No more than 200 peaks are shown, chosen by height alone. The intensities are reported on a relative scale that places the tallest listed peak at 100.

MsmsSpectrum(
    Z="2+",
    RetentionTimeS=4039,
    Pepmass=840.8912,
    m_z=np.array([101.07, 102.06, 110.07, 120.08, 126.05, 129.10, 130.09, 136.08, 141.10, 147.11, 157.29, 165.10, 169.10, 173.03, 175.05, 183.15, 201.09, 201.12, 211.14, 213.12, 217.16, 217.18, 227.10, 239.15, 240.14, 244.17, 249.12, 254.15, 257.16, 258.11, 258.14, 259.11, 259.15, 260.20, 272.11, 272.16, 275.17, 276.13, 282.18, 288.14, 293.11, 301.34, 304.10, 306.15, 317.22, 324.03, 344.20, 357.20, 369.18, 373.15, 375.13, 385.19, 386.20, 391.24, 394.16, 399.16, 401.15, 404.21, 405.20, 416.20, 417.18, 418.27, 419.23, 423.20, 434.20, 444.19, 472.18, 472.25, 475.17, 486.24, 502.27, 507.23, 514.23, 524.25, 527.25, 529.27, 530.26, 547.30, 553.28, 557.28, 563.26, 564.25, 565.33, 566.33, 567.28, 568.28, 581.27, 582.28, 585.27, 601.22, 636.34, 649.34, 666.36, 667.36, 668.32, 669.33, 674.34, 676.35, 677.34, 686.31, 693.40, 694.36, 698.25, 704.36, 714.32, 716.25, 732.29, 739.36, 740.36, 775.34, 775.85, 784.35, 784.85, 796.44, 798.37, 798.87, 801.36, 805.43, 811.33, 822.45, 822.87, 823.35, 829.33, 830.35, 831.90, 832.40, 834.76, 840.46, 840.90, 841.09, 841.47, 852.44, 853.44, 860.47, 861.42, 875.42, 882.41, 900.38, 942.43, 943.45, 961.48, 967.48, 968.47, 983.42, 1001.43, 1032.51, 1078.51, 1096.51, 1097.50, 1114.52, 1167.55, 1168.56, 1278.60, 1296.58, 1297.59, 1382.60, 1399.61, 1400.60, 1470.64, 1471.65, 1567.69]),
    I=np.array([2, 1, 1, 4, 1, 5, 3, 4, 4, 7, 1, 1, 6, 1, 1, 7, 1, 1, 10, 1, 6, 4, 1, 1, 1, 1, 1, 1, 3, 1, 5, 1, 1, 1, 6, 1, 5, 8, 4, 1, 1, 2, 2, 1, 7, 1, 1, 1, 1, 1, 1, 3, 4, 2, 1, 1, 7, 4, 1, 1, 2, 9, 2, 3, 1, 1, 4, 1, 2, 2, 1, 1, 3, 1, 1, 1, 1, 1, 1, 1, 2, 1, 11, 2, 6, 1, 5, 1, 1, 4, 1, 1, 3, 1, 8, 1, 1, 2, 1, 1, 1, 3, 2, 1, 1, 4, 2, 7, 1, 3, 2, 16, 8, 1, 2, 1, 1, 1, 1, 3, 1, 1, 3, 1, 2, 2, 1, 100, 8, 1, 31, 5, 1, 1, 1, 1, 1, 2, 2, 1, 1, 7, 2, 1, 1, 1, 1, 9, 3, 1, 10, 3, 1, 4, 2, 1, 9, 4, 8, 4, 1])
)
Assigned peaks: 101.07 = immonium Q, 102.06 = immonium E, 129.10 = y1-H2O, 130.09 = y1-NH3, 136.08 = immonium Y, 141.10 = int PA-CO, 147.11 = y1, 169.10 = int PA, 175.05 = int AC, 183.15 = a2, 201.09 = int EA, 211.14 = b2, 257.16 = y2-H2O, 258.14 = y2-NH3, 259.15 = y2-NH3 isotope, 272.11 = int PAC, 275.17 = y2, 282.18 = b3, 293.11 = int YE, 304.10 = int ACE, 357.20 = a4, 375.13 = int ACEA, 385.19 = b4, 386.20 = y3-H2O, 401.15 = int PACE, 404.21 = y3, 472.18 = int PACEA, 486.24 = a5, 514.23 = b5, 557.28 = a6, 567.28 = y4, 568.28 = y4 isotope, 585.27 = b6, 668.32 = y5, 669.33 = y5 isotope, 686.31 = a7, 714.32 = b7, 739.36 = y6, 740.36 = y6 isotope, 775.34 = y14-H2O²⁺, 775.85 = y14-H2O²⁺ isotope, 784.35 = y14²⁺, 784.85 = y14²⁺ isotope, 811.33 = b8-H2O, 829.33 = b8, 852.44 = y7, 853.44 = y7 isotope, 942.43 = b9, 967.48 = y8, 1078.51 = y9-H2O, 1096.51 = y9, 1114.52 = b11, 1167.55 = y10, 1168.56 = y10 isotope, 1278.60 = y11-H2O, 1296.58 = y11, 1297.59 = y11 isotope, 1399.61 = y12, 1400.60 = y12 isotope, 1470.64 = y13, 1471.65 = y13 isotope, 1567.69 = y14
Proposed peptides:
* LPACEAEDLATYEQK, secure
Modifications: none
Theoretical neutral mass: 1679.7713 Da
Error: -2.0 ppm
Backbone bonds with an ion: 14 of 14
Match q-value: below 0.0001
Protein: Small ribosomal subunit protein mS27 (Mrps27, Q8BK72)
Location: 365-379
Taxon: Mus musculus
Neutral mass: 1679.768 Da
Order not shown by the fragments: none

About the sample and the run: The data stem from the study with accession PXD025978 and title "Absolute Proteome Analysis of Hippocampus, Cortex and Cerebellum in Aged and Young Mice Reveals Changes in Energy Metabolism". Sample from Mus musculus. Recorded for this sample: strain: C57BL/10J; extract: SDS lysate, MED FASP LysC and trypsin digest. Digestion of the proteins employed trypsin. How were the spectra acquired? On Q Exactive HF, using HCD.